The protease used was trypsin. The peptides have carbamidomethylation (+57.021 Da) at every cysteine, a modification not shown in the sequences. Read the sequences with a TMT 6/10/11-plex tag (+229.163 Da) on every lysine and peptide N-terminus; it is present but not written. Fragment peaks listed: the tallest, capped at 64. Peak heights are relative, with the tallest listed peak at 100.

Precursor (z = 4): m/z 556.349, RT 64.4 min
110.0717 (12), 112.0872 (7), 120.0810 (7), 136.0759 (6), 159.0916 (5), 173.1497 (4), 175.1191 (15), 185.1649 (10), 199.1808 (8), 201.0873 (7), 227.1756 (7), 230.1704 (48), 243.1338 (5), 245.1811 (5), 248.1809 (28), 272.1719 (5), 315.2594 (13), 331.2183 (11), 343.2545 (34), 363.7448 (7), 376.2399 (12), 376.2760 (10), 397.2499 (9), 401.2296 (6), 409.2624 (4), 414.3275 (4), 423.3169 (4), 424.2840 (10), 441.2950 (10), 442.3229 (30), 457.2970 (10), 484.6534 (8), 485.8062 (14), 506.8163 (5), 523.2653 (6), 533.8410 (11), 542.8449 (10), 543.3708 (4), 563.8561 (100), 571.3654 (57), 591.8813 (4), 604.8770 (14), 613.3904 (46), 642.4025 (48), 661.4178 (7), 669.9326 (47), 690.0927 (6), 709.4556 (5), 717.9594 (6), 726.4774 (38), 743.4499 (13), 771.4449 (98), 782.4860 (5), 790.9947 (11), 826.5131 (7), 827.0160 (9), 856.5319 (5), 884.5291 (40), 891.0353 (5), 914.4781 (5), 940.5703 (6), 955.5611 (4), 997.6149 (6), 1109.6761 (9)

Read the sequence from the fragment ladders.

For precursor m/z 556.349 and charge 4+: neutral mass 2221.367 Da.

y ladder (C-terminus first), start = water + proton (19.018):
y1 175.1191: +156.1013 = R
y2 272.1719: +97.0528 = P
y4 726.4774: +454.3055 = a gap, perhaps K(+229.16) + P
Interval from the last y ion to the full peptide (MH+): 1495.90 = an unread stretch

b ions: N-terminus first, starting mass one proton (1.007):
b1 343.2545: +342.2472 = L/I with the terminal +229.16
b2 442.3229: +99.0684 = V
b3 571.3654: +129.0425 = E
b4 642.4025: +71.0371 = A
b5 771.4449: +129.0424 = E
b6 884.5291: +113.0842 = L/I
b7 997.6149: +113.0858 = L/I

Between the cleavages of b 997.6149 and y 726.4774, by the precursor mass: 499.29 = an unread stretch

From these steps alone: LVEAELL(499.29 Da)(454.3055 Da)PR. Read L as L or I.

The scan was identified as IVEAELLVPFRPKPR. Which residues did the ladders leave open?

- VPFR: calculated 499.291, observed 499.29
- PK[+229.1629]: calculated 454.311, observed 454.3055
Whole peptide: calculated 2221.372 Da, measured 2221.367.

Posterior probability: 0.99
Peak labels: imm. R-NH3 112.0872; imm. F 120.0810; y1 175.1191; int(LL-CO) 199.1808; int(EA) 201.0873; int(LL) 227.1756; tag ion 230.1704; int(EL) 243.1338; y2 272.1719; a1 315.2594; b1 343.2545; y4++ 363.7448; y7+++ 376.2399; int(PFR) 401.2296; y8+++ 409.2624; a2 414.3275; b2 442.3229; y10+++ 484.6534; y6-NH3++ 506.8163; a3 543.3708; y7++ 563.8561; b3 571.3654; y8-NH3++ 604.8770; y8++ 613.3904; b4 642.4025; y9-NH3++ 661.4178; y9++ 669.9326; y4-NH3 709.4556; y10-NH3++ 717.9594; y4 726.4774; a5 743.4499; b5 771.4449; y11-NH3++ 782.4860; y11++ 790.9947; y12++ 826.5131; y12++ 13C 827.0160; a6 856.5319; b6 884.5291; y13++ 891.0353; y14++ 940.5703; b7 997.6149; y7-NH3 1109.6761